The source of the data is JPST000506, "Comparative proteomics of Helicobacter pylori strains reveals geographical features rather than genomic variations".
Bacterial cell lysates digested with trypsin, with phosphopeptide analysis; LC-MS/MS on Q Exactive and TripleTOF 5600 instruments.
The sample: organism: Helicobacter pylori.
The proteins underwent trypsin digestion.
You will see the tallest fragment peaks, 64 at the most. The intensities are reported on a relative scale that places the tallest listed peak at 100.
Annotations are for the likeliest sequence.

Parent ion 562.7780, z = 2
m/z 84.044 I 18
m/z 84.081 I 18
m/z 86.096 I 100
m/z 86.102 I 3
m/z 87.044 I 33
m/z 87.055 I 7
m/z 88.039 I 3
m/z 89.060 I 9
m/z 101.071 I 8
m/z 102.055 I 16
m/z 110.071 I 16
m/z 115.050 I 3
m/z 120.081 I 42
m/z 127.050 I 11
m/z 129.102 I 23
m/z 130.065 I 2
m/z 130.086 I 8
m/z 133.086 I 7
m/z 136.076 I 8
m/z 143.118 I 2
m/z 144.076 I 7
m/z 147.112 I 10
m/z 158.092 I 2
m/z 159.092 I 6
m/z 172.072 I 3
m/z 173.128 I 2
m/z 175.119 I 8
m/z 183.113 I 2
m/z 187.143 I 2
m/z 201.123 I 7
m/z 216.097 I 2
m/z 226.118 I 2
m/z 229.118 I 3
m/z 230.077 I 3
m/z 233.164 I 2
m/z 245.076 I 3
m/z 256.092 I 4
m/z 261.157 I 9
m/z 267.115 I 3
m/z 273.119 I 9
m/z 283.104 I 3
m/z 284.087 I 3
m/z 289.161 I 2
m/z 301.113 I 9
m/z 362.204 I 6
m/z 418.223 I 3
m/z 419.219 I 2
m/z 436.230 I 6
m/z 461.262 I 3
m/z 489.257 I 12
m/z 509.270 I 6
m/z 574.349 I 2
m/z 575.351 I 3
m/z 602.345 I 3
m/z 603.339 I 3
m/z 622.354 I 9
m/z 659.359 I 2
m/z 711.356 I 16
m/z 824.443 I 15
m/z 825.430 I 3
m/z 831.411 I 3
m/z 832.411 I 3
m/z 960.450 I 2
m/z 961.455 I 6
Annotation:
imm L/I	86.096
imm F	120.081
imm E-H2O	84.044
y5+	711.356
imm E	102.055
y6+	824.443
b2+	301.113
a2+	273.119
y1+	175.119
imm Q	101.071
imm N	87.055
a1+	144.076
y3+	436.230
b2-NH3+	284.087
b1+	172.072
b2-H2O+	283.104
y2+	289.161
y1-NH3+	158.092
Rank 1: [+57.0215]-NELFQFNR
How sure: 75%
Other contenders: NE[+57.0215]LFQFNR [15%]
The fragments leave the site open.
Precursor neutral mass: 1123.541 Da